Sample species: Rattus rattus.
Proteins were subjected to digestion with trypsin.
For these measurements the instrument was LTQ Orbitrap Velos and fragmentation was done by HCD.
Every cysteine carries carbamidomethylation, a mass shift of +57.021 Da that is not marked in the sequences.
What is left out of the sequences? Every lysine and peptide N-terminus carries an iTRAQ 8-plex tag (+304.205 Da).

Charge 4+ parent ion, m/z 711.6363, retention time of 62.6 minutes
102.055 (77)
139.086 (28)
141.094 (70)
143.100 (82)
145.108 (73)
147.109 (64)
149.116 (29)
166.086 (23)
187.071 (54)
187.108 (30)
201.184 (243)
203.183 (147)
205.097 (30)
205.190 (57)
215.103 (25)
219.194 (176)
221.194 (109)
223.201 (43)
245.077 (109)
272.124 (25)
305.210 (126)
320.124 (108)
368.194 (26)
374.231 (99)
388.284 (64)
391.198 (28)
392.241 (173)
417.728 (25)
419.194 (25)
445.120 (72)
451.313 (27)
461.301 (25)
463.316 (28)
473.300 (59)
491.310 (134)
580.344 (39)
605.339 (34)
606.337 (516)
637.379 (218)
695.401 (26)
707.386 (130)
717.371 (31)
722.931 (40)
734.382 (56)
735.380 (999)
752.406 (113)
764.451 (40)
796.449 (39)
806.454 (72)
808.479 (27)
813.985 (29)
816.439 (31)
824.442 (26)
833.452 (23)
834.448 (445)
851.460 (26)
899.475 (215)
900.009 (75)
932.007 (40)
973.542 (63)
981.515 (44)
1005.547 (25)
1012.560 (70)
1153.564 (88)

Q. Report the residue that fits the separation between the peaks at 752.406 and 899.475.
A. The difference is 147.069, which corresponds to phenylalanine (F), residue mass 147.068.

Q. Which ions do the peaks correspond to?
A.
102.055  imm E
187.071  y2-H2O
187.108  int(VD-CO)
205.097  int(FG)
215.103  int(VD)
245.077  int(DE)
272.124  int(GDV)
305.210  cleaved tag
320.124  int(FGD)
368.194  y4-NH3 2+
392.241  b1
419.194  int(VFGD)
463.316  a2
473.300  b2-H2O
491.310  b2
580.344  int(M(+15.99)K)
606.337  b3
637.379  y3
695.401  int(FDK)
707.386  a4
717.371  b4-H2O
722.931  y7 2+
735.380  b4
752.406  y4
764.451  y8-CH4SO 2+
796.449  y8 2+
806.454  a5
808.479  int(KIFD)
816.439  b5-H2O
824.442  int(FDKE)
834.448  b5
899.475  y5
900.009  y11-CH4SO 2+
932.007  y11 2+
973.542  y12-CH4SO 2+
981.515  b6
1005.547  y12 2+
1012.560  y6
1153.564  b8

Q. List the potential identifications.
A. {"SVDEVFGDVM(+15.99)KIFDKEG": "99%"}

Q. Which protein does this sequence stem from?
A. UMP-CMP kinase (Cmpk1, Q4KM73, Rattus norvegicus), residues 180 to 196.

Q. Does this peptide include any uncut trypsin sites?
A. Yes, 2: after K11 and K15.

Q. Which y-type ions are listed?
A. y3, y4, y5, y6, y7, y8, y11 and y12.

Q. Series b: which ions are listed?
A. b1, b2, b3, b4, b5, b6 and b8.